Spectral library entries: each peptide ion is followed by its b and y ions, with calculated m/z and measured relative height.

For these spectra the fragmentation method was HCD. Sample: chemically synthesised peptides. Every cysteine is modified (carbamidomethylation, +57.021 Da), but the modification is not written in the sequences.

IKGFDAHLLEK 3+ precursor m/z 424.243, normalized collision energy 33
- 147.1128;1000 [y1]
- 242.1863;80 [b2]
- 276.1554;410 [y2]
- 320.1949;180 [y5(2+)]
- 355.7134;110 [y6(2+)]
- 385.2032;230 [b7(2+)]
- 389.2395;520 [y3]
- 413.2269;160 [y7(2+)]
- 441.7452;50 [b8(2+)]
- 446.2762;30 [b4]
- 486.7611;110 [y8(2+)]
- 502.3235;450 [y4]
- 515.2719;360 [y9(2+)]
- 561.3031;70 [b5]
- 579.3193;300 [y10(2+)]
- 632.3402;60 [b6]
- 639.3824;280 [y5]
- 710.4196;250 [y6]
- 769.3992;220 [b7]
- 825.4465;390 [y7]
- 882.4832;70 [b8]
- 972.5149;40 [y8]
- 1029.5364;140 [y9]

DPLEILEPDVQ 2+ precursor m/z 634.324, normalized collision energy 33
- 147.0764;1000 [y1]
- 213.0870;220 [b2]
- 246.1448;200 [y2]
- 326.1711;120 [b3]
- 455.2137;410 [b4]
- 458.2245;240 [y4]
- 568.2977;350 [b5]
- 681.3818;240 [b6]
- 810.4244;270 [b7]
- 1022.5041;20 [b9]
- 1121.5725;10 [b10]

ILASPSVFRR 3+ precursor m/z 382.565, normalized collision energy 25
- 175.1190;30 [y1]
- 227.1754;60 [b2]
- 381.2245;130 [y6(2+)]
- 424.7405;100 [y7(2+)]
- 460.2591;1000 [y8(2+)]
- 516.8011;520 [y9(2+)]
- 761.4417;10 [y6]

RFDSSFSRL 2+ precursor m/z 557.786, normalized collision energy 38
- 132.1019;283 [y1]
- 288.2030;51 [y2]
- 304.1768;91 [b2]
- 375.2350;51 [y3]
- 419.2037;950 [b3]
- 492.2383;455 [b8(2+)]
- 506.2358;222 [b4]
- 522.3035;61 [y4]
- 593.2678;768 [b5]
- 609.3355;61 [y5]
- 696.3675;1000 [y6]
- 740.3362;657 [b6]
- 811.3945;374 [y7]
- 827.3682;475 [b7]
- 958.4629;465 [y8]

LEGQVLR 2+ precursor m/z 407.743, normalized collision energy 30
- 175.1190;90 [y1]
- 243.1339;150 [b2]
- 288.2030;50 [y2]
- 300.1554;10 [b3]
- 387.2714;70 [y3]
- 515.3300;40 [y4]
- 572.3515;1000 [y5]
- 701.3940;460 [y6]

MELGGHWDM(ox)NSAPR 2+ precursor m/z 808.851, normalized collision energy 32
- 175.1190;169 [y1]
- 261.0904;1000 [b2]
- 272.1717;539 [y2]
- 343.2088;246 [y3]
- 374.1744;92 [b3]
- 430.2408;185 [y4]
- 431.1959;46 [b4]
- 488.2173;62 [b5]
- 544.2838;215 [y5]
- 565.2458;539 [y9(2+)]
- 593.7565;292 [y10(2+)]
- 622.2673;662 [y11(2+)]
- 625.2762;584 [b6]
- 678.8093;769 [y12(2+)]
- 691.3192;277 [y6]
- 743.3306;292 [y13(2+)]
- 806.3461;554 [y7]
- 811.3556;185 [b7]
- 926.3825;231 [b8]
- 992.4254;846 [y8]
- 1073.4180;62 [b9]
- 1186.5059;138 [y10]
- 1243.5272;323 [y11]
- 1356.6113;154 [y12]

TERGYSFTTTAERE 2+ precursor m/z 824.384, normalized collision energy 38
- 148.0604;220 [y1]
- 231.0975;540 [b2]
- 304.1616;1000 [y2]
- 387.1987;540 [b3]
- 433.2041;150 [y3]
- 471.7194;100 [b8(2+)]
- 504.2412;370 [y4]
- 605.2889;290 [y5]
- 607.2834;180 [b5]
- 694.3155;230 [b6]
- 706.3366;350 [y6]
- 709.3389;720 [y12(2+)]
- 750.8575;470 [b13(2+)]
- 773.8602;220 [y13(2+)]
- 807.3843;640 [y7]
- 841.3839;360 [b7]
- 942.4316;230 [b8]
- 954.4527;390 [y8]
- 1041.4847;950 [y9]
- 1043.4792;210 [b9]
- 1144.5270;190 [b10]
- 1204.5481;310 [y10]
- 1215.5641;180 [b11]
- 1261.5696;930 [y11]
- 1344.6067;270 [b12]

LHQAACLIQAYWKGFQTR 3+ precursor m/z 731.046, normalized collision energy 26
- 175.1190;30 [y1]
- 251.1503;630 [b2]
- 379.2088;180 [b3]
- 397.7025;30 [b7(2+)]
- 404.2252;10 [y3]
- 450.2459;50 [b4]
- 518.2739;30 [b9(2+)]
- 521.2831;30 [b5]
- 543.2800;40 [y8(2+)]
- 553.7924;40 [b10(2+)]
- 578.7985;30 [y9(2+)]
- 608.3151;150 [y5]
- 642.8278;40 [y10(2+)]
- 681.3137;30 [b6]
- 699.3699;50 [y11(2+)]
- 728.3637;10 [b12(2+)]
- 736.4100;70 [y6]
- 755.9119;30 [y12(2+)]
- 792.4112;10 [b13(2+)]
- 794.3978;60 [b7]
- 835.9272;90 [y13(2+)]
- 871.4458;150 [y14(2+)]
- 894.4561;10 [b15(2+)]
- 906.9644;400 [y15(2+)]
- 907.4818;390 [b8]
- 922.4894;90 [y7]
- 970.9936;1000 [y16(2+)]
- 1039.5231;10 [y17(2+)]
- 1085.5527;50 [y8]
- 1106.5775;20 [b10]
- 1156.5898;50 [y9]
- 1269.6409;30 [b11]
- 1284.6484;30 [y10]

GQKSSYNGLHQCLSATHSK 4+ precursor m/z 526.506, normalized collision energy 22
- 147.1128;30 [y1]
- 186.0873;150 [b2]
- 234.1448;30 [y2]
- 272.1479;50 [y5(2+)]
- 315.6639;120 [y6(2+)]
- 326.1585;30 [b6(2+)]
- 371.2037;30 [y3]
- 372.2060;30 [y7(2+)]
- 383.1799;40 [b7(2+)]
- 454.2069;250 [b12(3+)]
- 472.2514;200 [y4]
- 488.2463;30 [b5]
- 491.9016;50 [b13(3+)]
- 520.9123;390 [b14(3+)]
- 539.2597;30 [y14(3+)]
- 543.2885;420 [y5]
- 584.7800;250 [y10(2+)]
- 597.2811;240 [y16(3+)]
- 623.9602;100 [b17(3+)]
- 630.3206;800 [y6]
- 639.9794;620 [y17(3+)]
- 641.3221;40 [y11(2+)]
- 651.3097;90 [b6]
- 652.9709;40 [b18(3+)]
- 669.8328;410 [y12(2+)]
- 680.8068;1000 [b12(2+)]
- 726.8542;390 [y13(2+)]
- 737.3488;260 [b13(2+)]
- 816.3834;30 [b15(2+)]

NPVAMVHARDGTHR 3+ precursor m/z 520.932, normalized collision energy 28
- 175.1190;64 [y1]
- 212.1030;85 [b2]
- 311.1714;106 [b3]
- 382.2085;43 [b4]
- 406.7097;43 [y7(2+)]
- 470.2470;21 [y4]
- 475.2392;85 [y8(2+)]
- 524.7734;170 [y9(2+)]
- 590.2936;255 [y10(2+)]
- 625.8122;1000 [y11(2+)]
- 675.3464;426 [y12(2+)]
- 723.8728;85 [y13(2+)]

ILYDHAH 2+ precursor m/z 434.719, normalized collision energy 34
- 156.0768;570 [y1]
- 227.1139;550 [y2]
- 227.1754;230 [b2]
- 321.6352;80 [y5(2+)]
- 364.1728;530 [y3]
- 378.1772;120 [y6(2+)]
- 479.1997;430 [y4]
- 642.2631;1000 [y5]
- 755.3471;460 [y6]

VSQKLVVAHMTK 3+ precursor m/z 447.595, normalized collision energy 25
- 147.1128;50 [y1]
- 187.1077;120 [b2]
- 248.1605;60 [y2]
- 258.6336;70 [y4(2+)]
- 294.1521;80 [y5(2+)]
- 328.2105;40 [b6(2+)]
- 343.6863;120 [y6(2+)]
- 379.2010;90 [y3]
- 393.2206;30 [y7(2+)]
- 443.2613;30 [b4]
- 449.7626;50 [y8(2+)]
- 481.7927;50 [b9(2+)]
- 513.8101;170 [y9(2+)]
- 516.2599;170 [y4]
- 547.3130;30 [b10(2+)]
- 556.3453;150 [b5]
- 577.8394;150 [y10(2+)]
- 587.2970;330 [y5]
- 597.8368;40 [b11(2+)]
- 621.3553;1000 [y11(2+)]
- 655.4138;230 [b6]
- 686.3654;280 [y6]
- 754.4822;40 [b7]
- 785.4338;110 [y7]
- 825.5193;30 [b8]
- 898.5179;100 [y8]
- 1026.6128;30 [y9]

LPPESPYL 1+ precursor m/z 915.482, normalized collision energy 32
- 211.1441;240 [b2]
- 295.1652;60 [y2]
- 392.2180;200 [y3]
- 437.2395;70 [b4]
- 479.2500;130 [y4]
- 524.2715;120 [b5]
- 705.3454;120 [y6]
- 784.3876;80 [b7]
- 802.3981;1000 [y7]